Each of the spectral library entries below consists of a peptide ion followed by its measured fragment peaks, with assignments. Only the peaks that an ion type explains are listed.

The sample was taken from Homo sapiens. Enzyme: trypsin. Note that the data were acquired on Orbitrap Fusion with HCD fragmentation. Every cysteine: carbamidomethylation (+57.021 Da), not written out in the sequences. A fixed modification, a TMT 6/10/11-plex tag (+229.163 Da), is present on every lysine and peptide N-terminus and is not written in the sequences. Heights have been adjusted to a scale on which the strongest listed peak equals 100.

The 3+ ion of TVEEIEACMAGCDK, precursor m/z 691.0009
102.055	11	imm(E)
104.053	13	imm(M)
133.043	25	imm(C(cam))
230.170	18	tag ion
232.075	5	int AC
326.170	7	y3^2
363.115	6	int ACM
376.275	41	y1
430.286	5	b2
491.302	31	y2
559.329	11	b3
651.334	26	y3
688.372	71	b4
708.355	100	y4
773.464	4	a5
779.392	62	y5
783.448	5	b5-H2O
801.456	53	b5
910.432	21	y6
930.499	50	b6
1001.536	51	b7
1070.457	6	y7
1133.573	6	a8
1141.499	5	y8
1161.567	25	b8
Assignment confidence: 0.99